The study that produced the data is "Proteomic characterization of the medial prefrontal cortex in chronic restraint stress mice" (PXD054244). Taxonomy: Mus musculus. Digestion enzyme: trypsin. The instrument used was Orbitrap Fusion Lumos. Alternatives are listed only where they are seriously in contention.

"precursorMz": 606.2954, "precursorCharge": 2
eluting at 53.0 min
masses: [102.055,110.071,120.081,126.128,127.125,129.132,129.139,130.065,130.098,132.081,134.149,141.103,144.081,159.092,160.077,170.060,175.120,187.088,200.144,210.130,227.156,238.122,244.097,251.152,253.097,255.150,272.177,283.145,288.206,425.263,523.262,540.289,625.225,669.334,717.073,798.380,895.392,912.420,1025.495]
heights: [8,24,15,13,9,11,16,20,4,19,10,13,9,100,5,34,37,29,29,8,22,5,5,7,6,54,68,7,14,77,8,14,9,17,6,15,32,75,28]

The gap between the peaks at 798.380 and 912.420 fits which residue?
Delta = 114.040; match: asparagine (N) (residue mass 114.043).

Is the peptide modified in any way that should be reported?
No modifications to list.

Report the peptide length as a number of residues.
It contains 9 residues.

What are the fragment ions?
175.120 = y1 +R, 288.206 = y2 +L, 425.263 = y3 +H, 540.289 = y4 +D, 669.334 = y5 +E, 798.380 = y6 +E, 912.420 = y7 +N, 1025.495 = y8 +I, 523.262 = y4-17, 895.392 = y7-17, 272.177 = a2, 251.152 = internal HL, 102.055 = imm E, 110.071 = imm H, 159.092 = imm W

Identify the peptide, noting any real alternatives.
WINEEDHLR
How sure: high

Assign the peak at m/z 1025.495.
The ion y8 gives the peak at m/z 1025.495; it corresponds to the last 8 residues (INEEDHLR), charge 1+.